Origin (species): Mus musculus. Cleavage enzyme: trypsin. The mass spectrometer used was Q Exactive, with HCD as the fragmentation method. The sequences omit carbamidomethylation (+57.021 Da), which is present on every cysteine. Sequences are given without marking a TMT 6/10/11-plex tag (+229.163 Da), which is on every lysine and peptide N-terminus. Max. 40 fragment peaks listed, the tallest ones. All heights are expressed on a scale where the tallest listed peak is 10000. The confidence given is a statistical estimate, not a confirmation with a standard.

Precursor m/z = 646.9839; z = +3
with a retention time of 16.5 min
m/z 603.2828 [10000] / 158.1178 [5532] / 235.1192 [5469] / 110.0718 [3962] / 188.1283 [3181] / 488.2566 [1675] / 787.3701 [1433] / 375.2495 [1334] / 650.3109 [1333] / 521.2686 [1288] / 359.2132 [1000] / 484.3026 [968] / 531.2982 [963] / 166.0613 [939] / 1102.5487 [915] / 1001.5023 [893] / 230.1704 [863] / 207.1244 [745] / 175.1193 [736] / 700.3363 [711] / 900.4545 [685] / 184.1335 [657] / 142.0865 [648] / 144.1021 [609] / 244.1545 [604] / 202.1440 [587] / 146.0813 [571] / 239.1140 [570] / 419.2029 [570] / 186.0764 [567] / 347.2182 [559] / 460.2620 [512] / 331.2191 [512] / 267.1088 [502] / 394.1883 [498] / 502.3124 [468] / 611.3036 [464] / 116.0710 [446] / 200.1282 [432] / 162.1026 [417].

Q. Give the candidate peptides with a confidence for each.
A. EEDPHTTLHETASSR
Confidence: very strong, 99%
Could also be: none in contention

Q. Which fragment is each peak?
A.
175.1193 y1
521.2686 y5
650.3109 y6
787.3701 y7
394.1883 y7^2
900.4545 y8
1001.5023 y9
1102.5487 y10
359.2132 b1
488.2566 b2
603.2828 b3
700.3363 b4
419.2029 b5^2
611.3036 y11-H2O^2
331.2191 a1
460.2620 a2
207.1244 int(PH-CO)
235.1192 int(PH)
239.1140 int(HT)
267.1088 int(HE)
110.0718 imm(H)
230.1704 cleaved tag